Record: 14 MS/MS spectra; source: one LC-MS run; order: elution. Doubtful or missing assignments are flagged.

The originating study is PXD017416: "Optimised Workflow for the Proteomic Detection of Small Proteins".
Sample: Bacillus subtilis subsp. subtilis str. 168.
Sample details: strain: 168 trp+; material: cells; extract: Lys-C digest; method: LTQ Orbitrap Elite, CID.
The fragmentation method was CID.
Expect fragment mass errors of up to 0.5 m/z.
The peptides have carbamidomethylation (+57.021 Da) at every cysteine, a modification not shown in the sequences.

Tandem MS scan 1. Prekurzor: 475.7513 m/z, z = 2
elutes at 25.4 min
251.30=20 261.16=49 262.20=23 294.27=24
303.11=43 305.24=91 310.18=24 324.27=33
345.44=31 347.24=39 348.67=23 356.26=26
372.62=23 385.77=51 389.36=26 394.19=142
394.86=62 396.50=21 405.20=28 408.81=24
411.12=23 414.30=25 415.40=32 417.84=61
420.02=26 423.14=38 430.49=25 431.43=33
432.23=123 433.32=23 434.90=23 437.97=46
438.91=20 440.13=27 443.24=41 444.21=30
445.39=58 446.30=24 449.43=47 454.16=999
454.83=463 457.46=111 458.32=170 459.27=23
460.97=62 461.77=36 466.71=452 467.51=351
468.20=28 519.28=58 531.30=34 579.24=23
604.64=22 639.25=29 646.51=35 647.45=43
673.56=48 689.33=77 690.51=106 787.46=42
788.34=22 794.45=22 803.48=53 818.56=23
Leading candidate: YPK[Carbamyl]VDSAK
Probability: 90%
What each peak is: 261.16: b2 | 305.24: y3 | 414.30: b3-H2O | 432.23: b3 | 433.32: b3 M+1 | 466.71: p-H2O++ | 519.28: y5 | 531.30: b4 | 690.51: y6

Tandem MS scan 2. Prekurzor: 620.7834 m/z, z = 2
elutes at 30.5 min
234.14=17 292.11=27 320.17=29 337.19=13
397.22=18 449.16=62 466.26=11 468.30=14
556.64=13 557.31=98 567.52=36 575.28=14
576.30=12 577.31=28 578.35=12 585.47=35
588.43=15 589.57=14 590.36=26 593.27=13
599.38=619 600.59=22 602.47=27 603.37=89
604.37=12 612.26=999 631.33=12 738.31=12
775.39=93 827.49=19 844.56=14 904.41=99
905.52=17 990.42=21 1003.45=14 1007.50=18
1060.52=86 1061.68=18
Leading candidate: [Carbamyl]-HGVEGSYAYSK
Probability: 90%
What each peak is: 234.14: y2 | 320.17: b3-NH3 | 397.22: y3 | 449.16: b4-NH3 | 468.30: y4 | 612.26: p-H2O++ | 775.39: y7 | 904.41: y8 | 905.52: y8 M+1 | 990.42: b9-NH3 | 1060.52: y10 | 1061.68: y10 M+1

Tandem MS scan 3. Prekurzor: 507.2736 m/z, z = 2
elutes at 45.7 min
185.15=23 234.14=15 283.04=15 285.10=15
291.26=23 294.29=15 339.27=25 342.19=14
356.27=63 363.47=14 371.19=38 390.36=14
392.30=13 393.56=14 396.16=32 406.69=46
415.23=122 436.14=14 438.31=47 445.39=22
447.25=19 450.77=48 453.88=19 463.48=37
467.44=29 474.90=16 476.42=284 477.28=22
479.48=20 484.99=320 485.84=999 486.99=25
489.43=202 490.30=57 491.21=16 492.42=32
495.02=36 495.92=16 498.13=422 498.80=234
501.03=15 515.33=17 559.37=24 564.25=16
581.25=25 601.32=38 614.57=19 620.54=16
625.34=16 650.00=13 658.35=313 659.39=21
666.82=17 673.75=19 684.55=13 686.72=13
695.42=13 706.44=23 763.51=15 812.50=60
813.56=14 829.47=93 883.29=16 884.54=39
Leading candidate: LAK[Carbamyl]GYFGSK
Probability: 90%
What each peak is: 185.15: b2 | 291.26: y3 | 339.27: b3-NH3 | 356.27: b3 | 396.16: b4-NH3 | 415.23: y7++ | 438.31: y4 | 450.77: y8++ | 498.13: p-H2O++ | 559.37: b5-NH3 | 601.32: y5 | 658.35: y6 | 659.39: y6 M+1 | 706.44: b6-NH3 | 812.50: y7-NH3 | 813.56: y7-NH3 M+1 | 829.47: y7

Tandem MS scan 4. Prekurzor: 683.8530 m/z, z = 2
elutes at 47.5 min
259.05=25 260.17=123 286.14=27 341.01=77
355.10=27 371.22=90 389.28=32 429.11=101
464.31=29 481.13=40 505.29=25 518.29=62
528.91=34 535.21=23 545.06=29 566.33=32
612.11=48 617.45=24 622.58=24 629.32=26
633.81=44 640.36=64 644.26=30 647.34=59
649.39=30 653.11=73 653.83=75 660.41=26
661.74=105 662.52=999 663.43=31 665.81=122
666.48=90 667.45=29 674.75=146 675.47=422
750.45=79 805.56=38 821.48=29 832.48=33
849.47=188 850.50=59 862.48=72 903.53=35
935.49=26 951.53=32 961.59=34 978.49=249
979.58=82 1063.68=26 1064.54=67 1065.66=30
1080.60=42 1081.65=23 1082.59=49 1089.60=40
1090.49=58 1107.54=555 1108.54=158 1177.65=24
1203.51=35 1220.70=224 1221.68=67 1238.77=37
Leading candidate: [Carbamyl]-TYRANTVEELK
Probability: 90%
What each peak is: 260.17: y2 | 371.22: y3-H2O | 389.28: y3 | 464.31: b3 | 535.21: b4 | 617.45: y5 | 649.39: b5 | 674.75: p-H2O++ | 750.45: b6 | 821.48: a7 | 849.47: b7 | 850.50: b7 M+1 | 903.53: y8 | 978.49: b8 | 979.58: b8 M+1 | 1089.60: b9-H2O | 1090.49: b9-NH3 | 1107.54: b9 | 1108.54: b9 M+1 | 1203.51: b10-NH3 | 1220.70: b10 | 1221.68: b10 M+1

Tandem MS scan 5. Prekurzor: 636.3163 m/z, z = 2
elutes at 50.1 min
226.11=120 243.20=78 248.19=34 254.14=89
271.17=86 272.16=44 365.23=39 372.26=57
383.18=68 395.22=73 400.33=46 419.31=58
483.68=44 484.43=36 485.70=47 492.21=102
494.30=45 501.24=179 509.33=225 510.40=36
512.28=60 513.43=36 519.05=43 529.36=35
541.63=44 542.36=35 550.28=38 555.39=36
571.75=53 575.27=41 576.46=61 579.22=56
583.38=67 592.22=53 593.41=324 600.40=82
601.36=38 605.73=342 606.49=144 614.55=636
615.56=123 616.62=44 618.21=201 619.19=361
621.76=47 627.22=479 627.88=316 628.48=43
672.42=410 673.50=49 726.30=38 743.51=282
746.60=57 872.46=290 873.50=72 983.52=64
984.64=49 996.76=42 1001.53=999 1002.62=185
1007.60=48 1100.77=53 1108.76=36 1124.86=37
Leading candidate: [Carbamyl]-KVEEAYNFTK
Probability: 75%
Alternatives: K[Carbamyl]VEEAYNFTK, probability 10%
Same sequence; the site is what is uncertain.
What each peak is, assuming the first: 243.20: a2 | 248.19: y2 | 254.14: b2-NH3 | 271.17: b2 | 383.18: b3-NH3 | 395.22: y3 | 400.33: b3 | 492.21: y4-NH3 or y8-H2O++ | 501.24: a4 or y8++ | 509.33: y4 | 510.40: y4 M+1 | 512.28: b4-NH3 | 529.36: b4 | 583.38: b5-NH3 | 600.40: b5 | 601.36: b5 M+1 | 627.22: p-H2O++ | 672.42: y5 | 673.50: y5 M+1 | 743.51: y6 | 872.46: y7 | 873.50: y7 M+1 | 983.52: y8-H2O | 984.64: y8-H2O M+1 | 1001.53: y8 | 1002.62: y8 M+1 | 1007.60: b8-NH3

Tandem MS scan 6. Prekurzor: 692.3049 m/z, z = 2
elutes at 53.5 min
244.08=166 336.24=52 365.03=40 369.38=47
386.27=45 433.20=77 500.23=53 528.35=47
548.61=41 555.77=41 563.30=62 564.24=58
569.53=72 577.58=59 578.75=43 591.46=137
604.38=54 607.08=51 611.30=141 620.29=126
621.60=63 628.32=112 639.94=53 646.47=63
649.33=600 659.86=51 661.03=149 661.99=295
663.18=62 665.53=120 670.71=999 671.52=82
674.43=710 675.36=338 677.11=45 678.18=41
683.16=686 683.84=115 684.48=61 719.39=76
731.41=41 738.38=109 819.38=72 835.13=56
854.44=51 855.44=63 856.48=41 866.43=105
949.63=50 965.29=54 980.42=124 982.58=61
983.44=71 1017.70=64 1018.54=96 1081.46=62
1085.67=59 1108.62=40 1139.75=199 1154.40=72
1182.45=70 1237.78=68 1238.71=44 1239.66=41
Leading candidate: [Carbamyl]-TGTTNFDDNEVK
Probability: 80%
What each peak is: 386.27: b4-H2O | 500.23: b5-H2O | 604.38: y5 | 611.30: y11-H2O++ | 620.29: y11++ | 665.53: b6 | 683.16: p-H2O++ | 719.39: y6 | 866.43: y7 | 980.42: y8 | 1081.46: y9 | 1182.45: y10

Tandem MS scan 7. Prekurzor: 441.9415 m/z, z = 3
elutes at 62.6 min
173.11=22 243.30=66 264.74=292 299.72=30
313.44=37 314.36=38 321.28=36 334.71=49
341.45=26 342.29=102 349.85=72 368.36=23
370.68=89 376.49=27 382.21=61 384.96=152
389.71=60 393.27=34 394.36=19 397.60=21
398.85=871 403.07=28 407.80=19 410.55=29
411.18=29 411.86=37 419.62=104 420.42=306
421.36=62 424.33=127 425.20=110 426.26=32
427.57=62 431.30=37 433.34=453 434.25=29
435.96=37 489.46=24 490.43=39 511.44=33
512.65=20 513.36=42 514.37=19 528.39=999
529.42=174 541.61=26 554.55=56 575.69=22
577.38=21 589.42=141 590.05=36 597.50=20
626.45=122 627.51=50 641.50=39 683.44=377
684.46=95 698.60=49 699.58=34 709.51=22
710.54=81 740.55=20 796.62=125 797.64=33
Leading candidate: RVAEGLGLPIK[Carbamyl]K
Probability: 85%
What each peak is: 264.74: y4++ | 342.29: b7++ | 349.85: y6++ | 398.85: b8++ | 431.30: y3 | 513.36: b5 | 514.37: b5 M+1 | 528.39: y4 | 529.42: y4 M+1 | 589.42: b11++ | 626.45: b6 | 627.51: b6 M+1 | 641.50: y5 | 683.44: b7 | 684.46: b7 M+1 | 698.60: y6 | 796.62: b8 | 797.64: b8 M+1

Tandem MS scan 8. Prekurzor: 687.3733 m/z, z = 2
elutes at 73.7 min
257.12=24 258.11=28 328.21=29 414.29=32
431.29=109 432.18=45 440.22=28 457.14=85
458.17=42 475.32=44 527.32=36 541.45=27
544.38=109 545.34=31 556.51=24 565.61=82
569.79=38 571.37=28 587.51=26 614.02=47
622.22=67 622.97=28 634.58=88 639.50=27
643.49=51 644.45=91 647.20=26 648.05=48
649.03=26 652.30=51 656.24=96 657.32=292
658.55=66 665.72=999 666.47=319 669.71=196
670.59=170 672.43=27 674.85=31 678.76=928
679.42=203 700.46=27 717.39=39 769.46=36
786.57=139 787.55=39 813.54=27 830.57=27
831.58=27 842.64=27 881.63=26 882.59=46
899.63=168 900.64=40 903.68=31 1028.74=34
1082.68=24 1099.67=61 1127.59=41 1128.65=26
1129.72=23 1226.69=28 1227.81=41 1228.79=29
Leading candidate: [Carbamyl]-SNTELELLRQK
Probability: 85%
What each peak is: 257.12: y2-H2O | 258.11: y2-NH3 | 328.21: b3-H2O | 414.29: y3-NH3 | 431.29: y3 | 457.14: b4-H2O | 475.32: b4 | 527.32: y4-NH3 | 544.38: y4 | 545.34: y4 M+1 | 565.61: y9++ | 571.37: b5-NH3 | 639.50: y5-H2O | 657.32: y5 | 678.76: p-H2O++ | 717.39: b6 | 769.46: y6-NH3 | 786.57: y6 | 787.55: y6 M+1 | 830.57: b7 | 881.63: y7-H2O | 882.59: y7-NH3 | 899.63: y7 | 900.64: y7 M+1 | 1028.74: y8 | 1082.68: b9-NH3 | 1099.67: b9 | 1226.69: y10-NH3 | 1227.81: b10 | 1228.79: b10 M+1

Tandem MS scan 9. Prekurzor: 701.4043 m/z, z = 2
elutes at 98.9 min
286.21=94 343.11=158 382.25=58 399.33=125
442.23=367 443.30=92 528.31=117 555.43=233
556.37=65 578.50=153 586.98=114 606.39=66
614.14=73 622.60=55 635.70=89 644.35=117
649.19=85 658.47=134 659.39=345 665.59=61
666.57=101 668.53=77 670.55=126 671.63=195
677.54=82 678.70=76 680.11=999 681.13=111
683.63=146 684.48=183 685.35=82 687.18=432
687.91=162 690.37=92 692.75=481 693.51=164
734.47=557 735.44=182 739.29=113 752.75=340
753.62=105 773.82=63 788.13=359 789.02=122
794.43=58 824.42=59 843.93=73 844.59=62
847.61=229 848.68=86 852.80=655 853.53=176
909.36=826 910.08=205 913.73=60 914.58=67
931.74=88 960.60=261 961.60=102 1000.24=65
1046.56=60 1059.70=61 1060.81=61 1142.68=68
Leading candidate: [Carbamyl]-ADIVLIGVSRTSK
Probability: 85%
What each peak is: 343.11: b3 | 442.23: b4 | 443.30: b4 M+1 | 555.43: b5 | 556.37: b5 M+1 | 578.50: y5 | 586.98: y11++ | 644.35: y12++ | 668.53: b6 | 677.54: y6 | 692.75: p-H2O++ | 734.47: y7 | 735.44: y7 M+1 | 824.42: b8 | 847.61: y8 | 848.68: y8 M+1 | 960.60: y9 | 961.60: y9 M+1 | 1059.70: y10

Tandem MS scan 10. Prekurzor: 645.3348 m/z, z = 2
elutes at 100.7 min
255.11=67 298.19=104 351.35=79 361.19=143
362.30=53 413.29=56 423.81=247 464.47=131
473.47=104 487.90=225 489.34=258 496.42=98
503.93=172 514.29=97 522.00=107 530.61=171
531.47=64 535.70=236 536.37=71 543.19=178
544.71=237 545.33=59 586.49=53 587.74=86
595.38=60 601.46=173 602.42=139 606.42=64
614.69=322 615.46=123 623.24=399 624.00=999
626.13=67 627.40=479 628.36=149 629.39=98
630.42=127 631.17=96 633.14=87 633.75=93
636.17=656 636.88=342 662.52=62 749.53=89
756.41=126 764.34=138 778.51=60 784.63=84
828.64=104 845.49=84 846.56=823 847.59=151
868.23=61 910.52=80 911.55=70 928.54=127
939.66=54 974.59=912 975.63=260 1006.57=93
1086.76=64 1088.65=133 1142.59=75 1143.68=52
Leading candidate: [Carbamyl]-GSQPLYHLFGK
Probability: 45%
What each peak is: 298.19: b3-H2O | 351.35: y3 | 413.29: b4 | 464.47: y4 | 487.90: y8++ | 586.49: y10-H2O++ | 595.38: y10++ | 601.46: y5 | 636.17: p-H2O++ | 764.34: y6 | 939.66: b8 | 974.59: y8 | 975.63: y8 M+1 | 1086.76: b9

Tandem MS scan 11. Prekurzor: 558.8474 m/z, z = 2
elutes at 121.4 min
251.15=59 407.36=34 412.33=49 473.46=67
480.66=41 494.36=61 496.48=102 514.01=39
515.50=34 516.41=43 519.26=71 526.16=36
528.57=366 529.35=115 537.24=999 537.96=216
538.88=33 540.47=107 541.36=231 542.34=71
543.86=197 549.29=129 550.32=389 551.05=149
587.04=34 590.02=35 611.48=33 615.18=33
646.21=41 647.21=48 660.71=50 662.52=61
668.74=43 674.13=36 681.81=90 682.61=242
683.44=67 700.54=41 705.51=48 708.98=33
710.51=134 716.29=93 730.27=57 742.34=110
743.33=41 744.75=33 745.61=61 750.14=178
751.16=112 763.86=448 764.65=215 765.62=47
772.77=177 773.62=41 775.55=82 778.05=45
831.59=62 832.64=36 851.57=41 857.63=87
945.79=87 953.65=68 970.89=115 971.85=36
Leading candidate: [Carbamyl]-QGIIRVFLK
Probability: 35%
What each peak is: 407.36: y3 | 550.32: p-H2O++ | 611.48: b5 | 662.52: y5 | 710.51: b6 | 775.55: y6 | 857.63: b7 | 945.79: y8 | 953.65: b8-NH3 | 970.89: b8 | 971.85: b8 M+1

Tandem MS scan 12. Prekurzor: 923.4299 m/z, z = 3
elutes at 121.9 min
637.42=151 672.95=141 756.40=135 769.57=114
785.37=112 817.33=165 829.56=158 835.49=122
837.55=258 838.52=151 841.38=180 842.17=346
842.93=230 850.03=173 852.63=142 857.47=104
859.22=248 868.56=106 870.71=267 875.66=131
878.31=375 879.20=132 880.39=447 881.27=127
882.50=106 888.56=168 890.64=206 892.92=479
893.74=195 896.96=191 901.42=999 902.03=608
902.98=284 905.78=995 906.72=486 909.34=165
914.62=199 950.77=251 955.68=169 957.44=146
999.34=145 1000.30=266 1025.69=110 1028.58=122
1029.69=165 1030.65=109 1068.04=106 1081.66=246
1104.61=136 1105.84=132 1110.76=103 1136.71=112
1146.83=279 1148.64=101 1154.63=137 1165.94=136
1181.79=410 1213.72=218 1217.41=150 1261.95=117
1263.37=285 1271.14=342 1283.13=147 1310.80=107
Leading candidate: NIPIAGAAGDQQSALFGQACFEEGMGK selected as M+1
Probability: 30%
Alternatives: NIPIAGAAGDQQ[Deamidated]SALFGQACFEEGMGK, probability 5%; NIPIAGAAGDQ[Deamidated]QSALFGQACFEEGMGK, probability 5%; NIPIAGAAGDQQSALFGQ[Deamidated]ACFEEGMGK, probability 5%
What each peak is, assuming the first: 637.42: b7 | 870.71: b18++ | 880.39: b10 or y16++ | 905.78: b19++ | 957.44: y8 | 1028.58: y9 | 1136.71: b12 | 1217.41: b24++

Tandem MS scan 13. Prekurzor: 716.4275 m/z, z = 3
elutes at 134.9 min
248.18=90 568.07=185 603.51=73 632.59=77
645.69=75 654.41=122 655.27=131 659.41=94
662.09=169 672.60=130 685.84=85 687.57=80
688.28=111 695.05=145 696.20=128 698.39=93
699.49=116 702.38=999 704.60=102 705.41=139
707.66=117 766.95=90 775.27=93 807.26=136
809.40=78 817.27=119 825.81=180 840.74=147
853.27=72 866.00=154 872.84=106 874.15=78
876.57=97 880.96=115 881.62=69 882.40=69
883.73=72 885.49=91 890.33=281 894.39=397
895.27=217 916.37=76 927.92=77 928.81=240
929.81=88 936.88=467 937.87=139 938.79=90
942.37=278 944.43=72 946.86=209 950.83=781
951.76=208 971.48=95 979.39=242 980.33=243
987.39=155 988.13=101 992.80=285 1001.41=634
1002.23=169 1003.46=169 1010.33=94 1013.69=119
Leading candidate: [Carbamyl]-VLLEGNRPATGRPVLLGITK
Probability: 85%
What each peak is: 248.18: y2 | 654.41: b12++ | 662.09: y13++ | 809.40: b15++ | 825.81: y16++ | 840.74: y8 | 890.33: y17++ | 894.39: b17++ | 946.86: y18++ | 950.83: b18++ | 1001.41: b19++

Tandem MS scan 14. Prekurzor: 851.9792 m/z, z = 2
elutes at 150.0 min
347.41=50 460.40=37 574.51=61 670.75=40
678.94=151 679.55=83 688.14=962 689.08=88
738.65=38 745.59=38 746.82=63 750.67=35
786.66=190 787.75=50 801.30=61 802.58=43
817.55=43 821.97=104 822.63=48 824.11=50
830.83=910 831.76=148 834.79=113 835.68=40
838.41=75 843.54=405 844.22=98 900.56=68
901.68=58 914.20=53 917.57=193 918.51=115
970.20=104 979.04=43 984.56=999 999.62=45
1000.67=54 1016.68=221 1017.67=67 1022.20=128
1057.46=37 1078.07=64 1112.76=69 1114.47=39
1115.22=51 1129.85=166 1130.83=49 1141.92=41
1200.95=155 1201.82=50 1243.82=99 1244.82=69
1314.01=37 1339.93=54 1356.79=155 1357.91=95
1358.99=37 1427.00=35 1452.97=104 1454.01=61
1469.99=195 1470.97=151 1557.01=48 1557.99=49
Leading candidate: [Carbamyl]-GIDGFRLDVINLISK
Probability: 80%
What each peak is: 347.41: y3 | 460.40: y4 | 574.51: y5 | 678.94: b12++ or y12-H2O++ | 688.14: y12++ | 745.59: y13++ | 786.66: y7 | 787.75: y7 M+1 | 802.58: b7 | 900.56: b8-NH3 | 917.57: b8 | 918.51: b8 M+1 | 999.62: b9-NH3 | 1016.68: b9 | 1017.67: b9 M+1 | 1112.76: b10-NH3 | 1129.85: b10 | 1130.83: b10 M+1 | 1243.82: b11 | 1244.82: b11 M+1 | 1339.93: b12-NH3 | 1356.79: b12 | 1452.97: b13-NH3 | 1454.01: b13-NH3 M+1 | 1469.99: b13 | 1470.97: b13 M+1 | 1557.01: b14 | 1557.99: b14 M+1